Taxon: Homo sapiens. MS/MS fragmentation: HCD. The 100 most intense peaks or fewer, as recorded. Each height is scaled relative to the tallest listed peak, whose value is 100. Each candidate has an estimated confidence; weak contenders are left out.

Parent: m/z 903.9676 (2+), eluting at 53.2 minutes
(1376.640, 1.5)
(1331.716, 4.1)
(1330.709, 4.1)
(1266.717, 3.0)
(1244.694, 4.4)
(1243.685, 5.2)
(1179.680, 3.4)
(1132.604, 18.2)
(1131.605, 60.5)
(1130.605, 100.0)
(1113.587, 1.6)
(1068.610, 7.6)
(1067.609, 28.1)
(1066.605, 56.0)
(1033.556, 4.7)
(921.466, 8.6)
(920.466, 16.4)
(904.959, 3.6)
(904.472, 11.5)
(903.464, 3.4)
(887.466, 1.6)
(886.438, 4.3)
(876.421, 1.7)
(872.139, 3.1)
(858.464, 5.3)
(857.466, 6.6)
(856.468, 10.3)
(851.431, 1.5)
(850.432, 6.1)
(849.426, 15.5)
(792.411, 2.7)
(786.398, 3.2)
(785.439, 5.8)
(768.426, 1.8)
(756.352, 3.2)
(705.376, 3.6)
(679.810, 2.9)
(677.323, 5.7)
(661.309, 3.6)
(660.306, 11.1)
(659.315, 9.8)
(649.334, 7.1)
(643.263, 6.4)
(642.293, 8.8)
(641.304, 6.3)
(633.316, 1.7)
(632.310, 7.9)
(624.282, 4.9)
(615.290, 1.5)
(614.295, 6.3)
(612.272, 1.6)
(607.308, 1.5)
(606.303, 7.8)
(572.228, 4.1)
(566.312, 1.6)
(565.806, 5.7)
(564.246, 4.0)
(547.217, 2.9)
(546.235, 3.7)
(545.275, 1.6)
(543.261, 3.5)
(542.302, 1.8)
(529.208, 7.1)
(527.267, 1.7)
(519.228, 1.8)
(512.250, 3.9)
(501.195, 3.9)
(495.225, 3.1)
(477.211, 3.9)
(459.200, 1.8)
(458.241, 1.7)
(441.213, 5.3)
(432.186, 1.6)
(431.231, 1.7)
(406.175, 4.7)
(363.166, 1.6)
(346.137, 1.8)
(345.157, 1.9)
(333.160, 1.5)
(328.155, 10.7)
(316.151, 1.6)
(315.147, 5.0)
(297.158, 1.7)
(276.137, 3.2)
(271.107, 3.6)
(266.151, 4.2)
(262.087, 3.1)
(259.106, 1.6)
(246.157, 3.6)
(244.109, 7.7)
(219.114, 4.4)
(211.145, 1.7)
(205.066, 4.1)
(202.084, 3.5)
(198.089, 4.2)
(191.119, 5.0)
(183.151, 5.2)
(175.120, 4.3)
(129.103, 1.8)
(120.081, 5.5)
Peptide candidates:
- AFGSNSLPIAGSVGM(+15.99)GVAR (prob. 99%)
Modified residues: oxidation on M15
Molecular formula: C77H127N23O25S
Intensity explained: 74%
Cleavages seen: 14 of 18
From protein: Protein Smaug homolog 2 (SAMD4B, Q5PRF9)
Explained peaks:
m/z 175.120: y1
m/z 246.157: y2
m/z 606.303: y6
m/z 705.376: y7
m/z 792.411: y8
m/z 849.426: y9
m/z 920.466: y10
m/z 1033.556: y11
m/z 1130.605: y12
m/z 565.806: y12²⁺
m/z 1243.685: y13
m/z 1330.709: y14
m/z 219.114: b2
m/z 276.137: b3
m/z 363.166: b4
m/z 477.211: b5
m/z 564.246: b6
m/z 677.323: b7
m/z 887.466: b9
m/z 856.468: y10-CH4SO
m/z 1066.605: y12-CH4SO
m/z 1113.587: y12-NH3
m/z 1266.717: y14-CH4SO
m/z 786.398: y17-NH3²⁺
m/z 345.157: b4-H2O
m/z 459.200: b5-H2O
m/z 546.235: b6-H2O
m/z 547.217: b6-NH3
m/z 659.315: b7-H2O
m/z 660.306: b7-NH3
m/z 191.119: a2
m/z 649.334: a7
m/z 183.151: internal LP-CO
m/z 202.084: internal SN
m/z 205.066: internal GM(+15.99)
m/z 211.145: internal LP
m/z 259.106: internal GSN
m/z 262.087: internal GM(+15.99)G
m/z 346.137: internal GSNS
m/z 406.175: internal FGSN
m/z 120.081: imm(F)
m/z 566.312: y12²⁺ iso1
m/z 607.308: y6 iso1
m/z 661.309: b7-NH3 iso1
m/z 850.432: y9 iso1
m/z 851.431: y9 iso2
m/z 857.466: y10-CH4SO iso1
m/z 858.464: y10-CH4SO iso2
m/z 921.466: y10 iso1
m/z 1067.609: y12-CH4SO iso1
m/z 1068.610: y12-CH4SO iso2
m/z 1131.605: y12 iso1
m/z 1132.604: y12 iso2
m/z 1244.694: y13 iso1
m/z 1331.716: y14 iso1